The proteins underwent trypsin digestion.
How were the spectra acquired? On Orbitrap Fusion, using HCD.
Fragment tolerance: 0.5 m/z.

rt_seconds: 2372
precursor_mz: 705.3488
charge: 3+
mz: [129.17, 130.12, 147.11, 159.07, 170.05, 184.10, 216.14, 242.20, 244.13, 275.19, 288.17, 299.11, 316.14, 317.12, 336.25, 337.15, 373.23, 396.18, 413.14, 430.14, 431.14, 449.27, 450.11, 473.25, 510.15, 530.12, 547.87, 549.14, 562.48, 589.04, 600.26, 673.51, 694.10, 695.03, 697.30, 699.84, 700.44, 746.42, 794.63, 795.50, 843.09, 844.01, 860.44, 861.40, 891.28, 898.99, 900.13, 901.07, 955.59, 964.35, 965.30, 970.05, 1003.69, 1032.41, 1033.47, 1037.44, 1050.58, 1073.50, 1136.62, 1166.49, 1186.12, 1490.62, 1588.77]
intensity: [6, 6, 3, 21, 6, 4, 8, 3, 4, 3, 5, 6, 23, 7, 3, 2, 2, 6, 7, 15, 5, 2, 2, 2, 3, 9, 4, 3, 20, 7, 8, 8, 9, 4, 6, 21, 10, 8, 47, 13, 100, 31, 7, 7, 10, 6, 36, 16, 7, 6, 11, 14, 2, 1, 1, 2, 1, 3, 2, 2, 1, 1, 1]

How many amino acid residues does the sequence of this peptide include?
Its length is 18 residues.

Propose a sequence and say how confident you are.
WENPPPSNAGLEDFERKK 0.99

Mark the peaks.
147.11 (y1+), 159.07 (imm(W)), 275.19 (y2+), 288.17 (a2+), 316.14 (b2+), 430.14 (b3+), 431.14 (b3+ isotope), 510.15 (b4-NH3+), 530.12 (y14+++), 562.48 (y15+++), 697.30 (y12++), 794.63 (y14++), 843.09 (y15++), 891.28 (y16-H2O++ or y16-NH3++), 900.13 (y16++), 955.59 (y17-H2O++), 964.35 (y17++), 1050.58 (b10+), 1490.62 (y13+)

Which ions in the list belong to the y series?
y1, y2, y12, y13, y14, y15, y16 and y17.

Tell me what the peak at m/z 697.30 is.
The m/z 697.30 peak is y12++, meaning the last 12 residues (SNAGLEDFERKK), charge 2+.

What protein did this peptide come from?
cAMP-dependent protein kinase catalytic subunit beta (Prkacb, P68181), residues 31 to 48.

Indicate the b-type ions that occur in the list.
b2, b3 and b10.